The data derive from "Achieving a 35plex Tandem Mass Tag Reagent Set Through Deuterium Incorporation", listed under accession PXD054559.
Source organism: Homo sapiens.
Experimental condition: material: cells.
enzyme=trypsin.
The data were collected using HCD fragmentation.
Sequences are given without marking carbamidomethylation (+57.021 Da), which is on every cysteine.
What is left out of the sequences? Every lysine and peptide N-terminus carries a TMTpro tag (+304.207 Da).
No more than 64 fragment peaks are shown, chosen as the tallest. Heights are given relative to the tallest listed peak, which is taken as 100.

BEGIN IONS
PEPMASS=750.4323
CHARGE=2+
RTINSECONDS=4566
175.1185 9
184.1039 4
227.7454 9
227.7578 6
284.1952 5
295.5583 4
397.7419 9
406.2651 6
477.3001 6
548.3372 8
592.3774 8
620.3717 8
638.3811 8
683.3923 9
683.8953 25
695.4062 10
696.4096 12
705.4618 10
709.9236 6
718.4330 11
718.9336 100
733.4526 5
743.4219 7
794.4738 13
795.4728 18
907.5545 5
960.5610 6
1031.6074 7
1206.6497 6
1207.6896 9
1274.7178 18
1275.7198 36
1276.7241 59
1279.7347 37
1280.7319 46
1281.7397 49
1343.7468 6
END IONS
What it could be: {"TAAFVLAM(+15.99)LSR": "90%"}
Modifications: oxidation on M8; Molecular formula: C61[13C]7H115N15[15N]2O18S; Theoretical neutral mass: 1498.8502 Da; Mass error: -0.1 ppm; Cleavages seen: 7 of 10; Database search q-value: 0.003
Fragment assignments: y1 175.1185 | b1 406.2651 | b2 477.3001 | b3 548.3372 | b4 695.4062 | p-CH4SO²⁺ 718.4330 | b5 794.4738 | b6 907.5545